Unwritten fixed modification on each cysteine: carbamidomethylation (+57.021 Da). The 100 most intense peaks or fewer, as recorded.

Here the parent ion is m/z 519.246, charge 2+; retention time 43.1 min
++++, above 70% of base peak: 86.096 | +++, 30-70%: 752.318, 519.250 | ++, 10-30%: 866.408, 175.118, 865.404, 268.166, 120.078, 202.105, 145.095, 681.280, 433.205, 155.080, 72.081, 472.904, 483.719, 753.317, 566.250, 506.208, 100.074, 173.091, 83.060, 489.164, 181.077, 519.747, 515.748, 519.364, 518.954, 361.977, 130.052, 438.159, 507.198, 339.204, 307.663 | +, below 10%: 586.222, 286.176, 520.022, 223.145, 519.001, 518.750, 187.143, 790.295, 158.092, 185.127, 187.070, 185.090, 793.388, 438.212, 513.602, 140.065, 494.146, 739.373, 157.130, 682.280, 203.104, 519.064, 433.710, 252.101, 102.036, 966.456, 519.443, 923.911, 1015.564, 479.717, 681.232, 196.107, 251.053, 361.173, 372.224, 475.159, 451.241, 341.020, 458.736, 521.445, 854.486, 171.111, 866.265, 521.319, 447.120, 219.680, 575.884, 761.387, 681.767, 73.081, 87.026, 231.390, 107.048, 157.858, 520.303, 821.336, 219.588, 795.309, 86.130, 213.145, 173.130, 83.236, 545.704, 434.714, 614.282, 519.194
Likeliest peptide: ATIADDFER
Confidence in the match: 90%
Could also be: none in contention
Modified residues: none | Explained intensity: 50% | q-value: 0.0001 | Protein: Magnesium transport protein CorA (corA, I3R5G2) | Position in protein: 34-42 | Order not shown by the fragments: D6-E8
What each peak is:
86.096  imm. L/I
120.078  imm. F
145.095  a2+
155.080  b2-H2O+
158.092  y1-NH3+
173.091  b2+
175.118  y1+
185.127  internal IA
187.070  internal AD
268.166  b3-H2O+
286.176  b3+
339.204  b4-H2O+
433.205  y7++
433.710  y7++ isotope
483.719  y8++
519.250  precursor++
519.747  precursor++ isotope
566.250  y4+
681.280  y5+
682.280  y5+ isotope
752.318  y6+
753.317  y6+ isotope
865.404  y7+
866.408  y7+ isotope
966.456  y8+

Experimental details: Sample source (organism): Haloferax mediterranei ATCC 33500. Conditions of this sample: strain: R-4 (ATCC 33500); material: membrane fraction (detergent micelles); genotype: wild type; treatment: anaerobic with 50 mM nitrate (denitrifying); time: 6 days anaerobic incubation; medium: 20% salt water with 0.5% yeast extract; extract: Triton X-100 solubilised membrane proteins; method: reversed-phase peptide LC, positive ESI QTOF, Auto MS/MS. The proteins were cleaved with trypsin. Fragmentation was done with CID.